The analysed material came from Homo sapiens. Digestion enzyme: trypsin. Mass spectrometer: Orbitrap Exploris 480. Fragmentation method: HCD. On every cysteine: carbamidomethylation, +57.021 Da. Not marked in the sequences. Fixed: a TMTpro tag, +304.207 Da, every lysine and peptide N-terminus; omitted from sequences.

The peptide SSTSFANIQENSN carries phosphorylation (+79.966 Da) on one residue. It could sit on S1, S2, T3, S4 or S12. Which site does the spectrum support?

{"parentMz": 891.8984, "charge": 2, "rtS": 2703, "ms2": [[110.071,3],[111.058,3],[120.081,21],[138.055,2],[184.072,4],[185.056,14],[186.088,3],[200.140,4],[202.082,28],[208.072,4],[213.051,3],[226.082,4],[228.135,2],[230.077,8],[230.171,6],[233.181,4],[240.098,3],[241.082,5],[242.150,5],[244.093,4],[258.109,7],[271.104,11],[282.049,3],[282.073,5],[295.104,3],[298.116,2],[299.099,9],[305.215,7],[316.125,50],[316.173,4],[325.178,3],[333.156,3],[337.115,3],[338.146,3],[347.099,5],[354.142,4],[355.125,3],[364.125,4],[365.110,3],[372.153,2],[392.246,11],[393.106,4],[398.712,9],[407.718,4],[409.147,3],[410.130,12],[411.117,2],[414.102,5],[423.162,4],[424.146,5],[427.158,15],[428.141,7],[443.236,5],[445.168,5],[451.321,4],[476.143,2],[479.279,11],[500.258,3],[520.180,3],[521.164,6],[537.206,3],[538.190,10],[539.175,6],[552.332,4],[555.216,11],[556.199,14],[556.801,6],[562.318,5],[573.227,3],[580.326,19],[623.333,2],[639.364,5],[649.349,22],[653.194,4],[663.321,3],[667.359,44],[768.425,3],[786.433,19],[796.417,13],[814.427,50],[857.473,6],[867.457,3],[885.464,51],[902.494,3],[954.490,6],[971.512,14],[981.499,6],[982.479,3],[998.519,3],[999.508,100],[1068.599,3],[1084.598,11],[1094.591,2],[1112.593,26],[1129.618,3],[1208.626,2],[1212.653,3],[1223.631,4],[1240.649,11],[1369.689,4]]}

The assignment to S12 agrees with b5 at 814.427, b6 at 885.464 and b7 at 999.508, while the assignment to S4 does not. Fits S12, not T3: b5 at 814.427, b6 at 885.464 and b7 at 999.508. When tested against b5 at 814.427, b6 at 885.464 and b7 at 999.508, the placement at S12 holds and the placement at S2 does not. SSTSFANIQENS[Phospho]N, with S12 as the site.

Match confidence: almost certain, 99%
Assigned peaks: 120.08: Imm-F; 186.09: int. AN; 200.14: int. NI-CO; 202.08: y2-H3PO4; 226.08: int. EN-H2O; 228.14: int. NI; 240.10: int. QE-H2O; 242.15: int. IQ; 244.09: int. EN; 258.11: int. QE; 282.05: y2-H2O; 305.22: tag ion; 316.13: y3-H3PO4; 333.16: int. FAN; 354.14: int. QEN-H2O; 372.15: int. QEN; 392.25: b1; 414.10: y3; 445.17: y4-H3PO4; 479.28: b2; 552.33: a3; 562.32: b3-H2O; 573.23: y5-H3PO4; 580.33: b3; 639.36: a4; 649.35: b4-H2O; 653.19: y5-H2O; 667.36: b4; 786.43: a5; 796.42: b5-H2O; 814.43: b5; 857.47: a6; 867.46: b6-H2O; 885.46: b6; 971.51: a7; 981.50: b7-H2O; 982.48: b7-NH3; 999.51: b7; 1084.60: a8; 1094.59: b8-H2O; 1112.59: b8; 1212.65: a9; 1223.63: b9-NH3; 1240.65: b9; 1369.69: b10